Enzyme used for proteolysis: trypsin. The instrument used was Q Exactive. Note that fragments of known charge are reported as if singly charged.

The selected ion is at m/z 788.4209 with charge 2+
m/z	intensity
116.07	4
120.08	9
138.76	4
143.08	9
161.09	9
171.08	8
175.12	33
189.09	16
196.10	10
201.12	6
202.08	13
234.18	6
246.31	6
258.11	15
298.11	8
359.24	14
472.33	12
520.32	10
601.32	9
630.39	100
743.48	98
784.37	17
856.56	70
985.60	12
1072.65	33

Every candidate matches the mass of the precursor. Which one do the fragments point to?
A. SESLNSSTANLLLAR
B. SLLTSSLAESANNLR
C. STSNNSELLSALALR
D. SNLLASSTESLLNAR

C, namely STSNNSELLSALALR.

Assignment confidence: confident
Identified fragments: a2 = 161.09, b2-H2O = 171.08, y1 = 175.12, b2 = 189.09, LS internal = 201.12, SN internal = 202.08, b3-H2O = 258.11, y3 = 359.24, y4 = 472.33, y6 = 630.39, y7 = 743.48, y8 = 856.56, y9 = 985.60, y10 = 1072.65